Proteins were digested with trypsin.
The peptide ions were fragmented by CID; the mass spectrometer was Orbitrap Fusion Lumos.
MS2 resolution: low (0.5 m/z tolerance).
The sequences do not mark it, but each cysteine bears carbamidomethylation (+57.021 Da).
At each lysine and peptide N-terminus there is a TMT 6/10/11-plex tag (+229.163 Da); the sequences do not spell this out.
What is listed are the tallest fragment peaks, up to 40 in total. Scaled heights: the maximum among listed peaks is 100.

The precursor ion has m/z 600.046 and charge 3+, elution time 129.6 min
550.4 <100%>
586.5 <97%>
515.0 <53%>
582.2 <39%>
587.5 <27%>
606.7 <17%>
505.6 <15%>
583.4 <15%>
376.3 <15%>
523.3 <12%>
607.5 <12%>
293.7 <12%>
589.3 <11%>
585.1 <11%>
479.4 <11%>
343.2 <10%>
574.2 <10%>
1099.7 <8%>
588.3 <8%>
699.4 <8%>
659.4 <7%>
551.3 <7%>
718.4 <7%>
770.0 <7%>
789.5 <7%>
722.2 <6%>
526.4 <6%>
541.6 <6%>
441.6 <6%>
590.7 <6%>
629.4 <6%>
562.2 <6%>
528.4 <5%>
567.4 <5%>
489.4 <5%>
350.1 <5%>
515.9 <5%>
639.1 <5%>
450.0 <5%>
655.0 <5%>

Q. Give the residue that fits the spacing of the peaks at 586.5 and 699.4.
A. The difference is 112.9, which corresponds to leucine or isoleucine (L/I), residue mass 113.1.

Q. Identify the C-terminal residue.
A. Residue: lysine (K).

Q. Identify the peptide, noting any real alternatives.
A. IPSPLGYAAIPIK
ID confidence: firm, 99%

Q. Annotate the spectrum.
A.
- 550.4: b(9)^2
- 586.5: y(3)
- 515.0: b(8)^2
- 587.5: y(3) isotope
- 606.7: b(10)^2
- 376.3: y(1)
- 293.7: y(3)^2
- 479.4: b(7)^2
- 343.2: b(1)
- 1099.7: b(9)
- 699.4: y(4)
- 489.4: y(2)

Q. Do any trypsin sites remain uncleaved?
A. No missed sites.

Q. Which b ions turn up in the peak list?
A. b1, b7, b8, b9 and b10.

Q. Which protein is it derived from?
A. Ribosomal RNA-processing protein 7 homolog A (RRP7A, Q9Y3A4), residues 17 to 29.

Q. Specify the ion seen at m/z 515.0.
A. m/z: 515.0 | Ion: b(8)^2 | Description: the first 8 residues (IPSPLGYA), charge 2+